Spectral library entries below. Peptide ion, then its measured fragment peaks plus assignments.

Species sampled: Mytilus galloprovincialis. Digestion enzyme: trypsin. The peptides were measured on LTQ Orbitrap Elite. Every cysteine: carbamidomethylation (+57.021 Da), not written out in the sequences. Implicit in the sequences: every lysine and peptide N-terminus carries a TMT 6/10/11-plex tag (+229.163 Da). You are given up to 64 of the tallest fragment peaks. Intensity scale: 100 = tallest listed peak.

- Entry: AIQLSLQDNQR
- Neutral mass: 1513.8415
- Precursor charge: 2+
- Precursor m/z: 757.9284
Mass       Int.       Annotation
149.077    6.4
149.740    7.1
152.964    6.4
159.406    8.5
178.059    7.1
178.929    6.8
187.873    7.0
225.399    6.8
228.056    7.5
229.560    7.2
230.170    62.6       tag ion
242.150    10.4
244.334    6.5
244.998    7.2
247.776    6.4
251.248    91.1
255.262    64.2
257.255    64.8
261.269    73.6
273.213    15.5       a1
281.256    7.6
286.153    8.5        y2-NH3
301.207    31.7       b1
333.685    7.2
372.620    6.4
376.277    8.3
414.292    20.9       b2
417.222    34.4       y3
476.440    8.9
484.555    8.1
534.001    7.1
542.351    33.7       b3
638.622    6.6
655.437    14.6       b4
674.256    8.1
681.245    11.2
724.458    9.2        b5-H2O
742.466    21.4       b5
749.360    9.5
781.732    10.4
818.965    9.4
830.510    10.0
837.545    9.6        b6-H2O
862.483    9.0
867.665    9.5
912.862    9.9
973.509    16.7       y8
1062.710   11.2
1066.515   10.1
1090.069   13.3
1101.558   22.0       y9
1117.303   10.6
1164.086   10.8
1166.316   12.3
1184.664   12.1
1189.807   10.2
1214.648   11.3       y10
1285.678   13.4
1303.963   10.9
1314.124   11.2
1356.719   100.0
1359.732   40.1
1498.712   11.7
1524.384   12.0
//
Confidence: secure, 99%

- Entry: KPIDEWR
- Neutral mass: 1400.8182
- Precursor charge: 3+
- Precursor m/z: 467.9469
Mass       Int.       Annotation
102.055    2.8        immonium E
110.071    13.5
116.071    4.6
120.081    3.7
136.076    3.6
158.093    7.3        y1-NH3
159.092    32.3       immonium W
175.119    32.3       y1
176.160    3.8
183.149    10.5
186.153    3.5
188.160    6.7
211.145    4.0
230.171    76.7       tag ion
247.197    6.3
248.181    2.8
251.248    78.5
257.256    89.6
259.263    8.3
261.269    100.0
280.219    5.0
299.151    4.7
313.244    3.6
326.173    8.1        int(PID)
327.146    5.8
330.271    6.6
331.219    2.8
331.255    3.4
344.172    9.0        y2-NH3
349.305    4.5
361.199    41.3       y2
376.277    14.2
402.308    4.6
429.304    8.0
431.309    6.5
455.213    6.6        int(PIDE)
489.360    6.0
490.242    31.1       y3
559.433    4.1        a1
587.425    8.1        b1
588.241    3.6        y4-NH3
605.269    12.0       y4
613.297    3.1
718.353    7.2        y5
755.471    11.0
757.470    4.7
783.419    3.8
798.377    5.7        y6-NH3
800.445    4.1
815.407    64.6       y6
859.600    13.2
865.618    9.2
884.509    6.9
912.594    12.8       b4
1015.533   5.0
1041.635   4.3        b5
1069.555   3.9
1085.570   16.7
1087.577   24.5
1089.573   14.6
1091.592   13.9
1093.590   13.4
1244.700   11.8
1246.703   11.6
//
Confidence: secure, 99%

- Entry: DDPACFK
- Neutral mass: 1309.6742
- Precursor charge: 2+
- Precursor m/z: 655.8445
Mass       Int.       Annotation
115.718    1.7
118.853    1.6
120.081    2.8        immonium F
136.075    2.0
143.854    1.4
144.206    1.4
163.789    1.3
167.962    1.3
173.150    1.4
175.155    1.4
178.799    1.3
186.153    1.6
188.159    2.9
215.138    1.4
230.170    26.0       tag ion
251.247    96.6
252.363    1.3
257.255    64.1
261.268    100.0
269.375    1.3
283.668    1.7
329.128    2.3        int(PAC)
338.465    2.0
345.197    12.6       b1
359.016    1.8
376.275    11.7       y1
387.075    1.4
388.239    9.6
391.916    1.6
423.368    1.9
460.224    53.4       b2
484.971    1.9
523.343    7.3        y2
525.398    1.9
541.281    1.7
544.295    1.7
557.277    5.1        b3
592.867    2.1
600.318    3.6        a4
628.316    5.2        b4
683.374    7.1        y3
684.318    2.4
694.341    3.0
697.345    3.7
741.957    2.5
744.354    2.1
754.412    6.3        y4
760.348    4.5        a5
788.346    5.4        b5
851.464    48.9       y5
866.220    2.3
907.421    2.9
918.506    3.5
953.424    2.7
966.493    5.9        y6
1034.510   2.6
1080.352   2.6
1081.516   6.7
1130.253   2.6
1134.543   3.1
1152.554   26.5
1154.542   8.6
1155.562   20.8
1296.527   2.7
//
Confidence: secure, 99%

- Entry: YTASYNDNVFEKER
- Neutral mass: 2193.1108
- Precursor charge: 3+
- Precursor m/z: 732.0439
Mass       Int.       Annotation
110.071    5.1
120.081    4.4        immonium F
136.075    19.0       immonium Y
141.102    4.5
145.097    2.6
169.097    3.6
173.092    2.8
173.149    4.2
175.119    12.8       y1
176.160    2.8
186.152    4.0
188.159    2.8
230.077    2.8
230.170    56.9       tag ion
251.247    100.0
253.241    91.6
253.253    8.3
257.255    71.1
261.268    76.3
290.145    4.9
301.206    3.0
349.304    4.1
358.228    4.4
365.238    4.3        a1
376.275    12.7
393.233    5.6        b1
414.292    5.1
494.280    6.1        b2
513.359    3.7
565.318    11.2       b3
624.354    4.2        a4
644.383    8.3        y3-NH3
652.351    18.2       b4
746.475    3.0
757.463    8.6
773.438    3.2        y4-NH3
815.409    6.6        b5
828.498    7.6
920.504    3.2        y5-NH3
929.449    2.7        b6
937.530    7.9        y5
951.493    5.8
980.725    2.6
1002.530   3.5
1032.553   4.0
1044.476   12.0       b7
1151.633   4.2
1158.521   7.8        b8
1249.863   3.2
1265.663   3.9        y8
1290.018   2.8
1299.628   4.4
1306.709   3.0
1362.688   3.5        y9-NH3
1379.705   7.8        y9
1475.676   3.2
1502.421   3.0
1544.760   4.6
1572.722   3.4
1597.968   3.1
1646.746   3.9
1701.823   4.0
1739.932   3.3
1900.788   3.8
//
Confidence: secure, 99%

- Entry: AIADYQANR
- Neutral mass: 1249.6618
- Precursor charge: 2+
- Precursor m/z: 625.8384
Mass       Int.       Annotation
101.071    5.0        immonium Q
115.087    5.6
136.076    11.5       immonium Y
137.542    3.4
142.145    3.4
163.100    4.6
168.051    3.4
170.561    3.5
173.150    5.1
175.118    14.5       y1
188.160    6.9
211.022    4.4
230.170    56.2       tag ion
251.248    88.3
251.923    3.5
257.232    3.8
257.255    74.8
259.261    9.3
261.269    100.0
265.452    5.3
272.137    8.1        y2-NH3
273.213    8.1        a1
293.685    3.9
299.310    4.1
301.207    7.7        b1
306.334    3.7
316.493    4.1
316.524    4.1
376.276    12.3
377.584    5.9
386.952    4.7
414.291    7.4        b2
415.564    5.5
508.117    4.5
544.125    5.3
547.275    5.9
569.639    5.1
600.355    32.6       b4
609.297    5.3
651.321    32.3       y5
656.105    5.3
671.908    5.4
691.416    5.7
731.039    5.7
745.372    7.2
763.420    11.0       b5
796.583    5.2
805.732    5.6
837.383    8.8        y7
876.803    5.7
899.757    7.8
950.466    10.4       y8
1021.502   8.9
1043.812   6.3
1067.255   6.7
1091.601   9.2
1092.552   20.8
1093.529   27.7
1094.551   24.5
1096.546   19.1
1124.589   6.9
1131.452   7.1
1199.202   7.9
1238.853   8.5
//
Confidence: probable, 95%